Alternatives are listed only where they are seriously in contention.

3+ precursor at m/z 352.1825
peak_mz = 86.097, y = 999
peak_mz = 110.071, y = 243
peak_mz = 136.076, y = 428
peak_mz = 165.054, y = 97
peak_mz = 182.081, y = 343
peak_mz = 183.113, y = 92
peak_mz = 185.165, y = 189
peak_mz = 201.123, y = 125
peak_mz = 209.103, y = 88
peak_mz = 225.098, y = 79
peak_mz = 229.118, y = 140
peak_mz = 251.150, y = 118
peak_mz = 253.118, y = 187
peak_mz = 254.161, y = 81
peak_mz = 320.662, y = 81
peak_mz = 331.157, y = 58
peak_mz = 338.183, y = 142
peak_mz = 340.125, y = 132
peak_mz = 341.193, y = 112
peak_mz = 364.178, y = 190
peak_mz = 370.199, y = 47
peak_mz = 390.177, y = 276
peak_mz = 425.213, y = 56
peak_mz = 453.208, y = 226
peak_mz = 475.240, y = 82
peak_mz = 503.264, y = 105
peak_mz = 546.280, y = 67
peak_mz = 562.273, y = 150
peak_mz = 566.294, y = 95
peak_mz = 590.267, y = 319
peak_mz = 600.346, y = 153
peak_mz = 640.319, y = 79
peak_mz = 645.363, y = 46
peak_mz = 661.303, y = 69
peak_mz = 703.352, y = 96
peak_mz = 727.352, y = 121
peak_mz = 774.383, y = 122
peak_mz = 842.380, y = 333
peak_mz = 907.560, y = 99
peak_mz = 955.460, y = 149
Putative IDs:
#1 VLDSHIHAY, 0.99
PTMs: none
Error: +1.3 ppm
Bond coverage: 8 of 8
Taxon: Homo sapiens
Precursor neutral mass: 1053.526 Da
Residues whose order the peaks leave open: none
Interpreted peaks: 86.097 (imm. L/I), 136.076 (imm. Y), 182.081 (y1), 842.380 (y7), 390.177 (y3), 110.071 (imm. H), 453.208 (internal-LDSH), 364.178 (y6 2+), 185.165 (a2), 253.118 (y2), 955.460 (y8), 338.183 (internal-SHI), 229.118 (internal-LD), 340.125 (internal-DSH), 201.123 (internal-LD-CO), 727.352 (y6), 251.150 (internal-HI), 503.264 (y4), 209.103 (internal-HA), 475.240 (internal-SHIH), 320.662 (y5 2+), 640.319 (y5), 225.098 (internal-SH)

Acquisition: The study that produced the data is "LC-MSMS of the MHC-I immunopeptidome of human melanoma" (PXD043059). Species sampled: Homo sapiens. Experimental condition: extract: MHC class I immunoprecipitated peptides. Enzyme field: none; sample not digested. Spectra were acquired on orbitrap.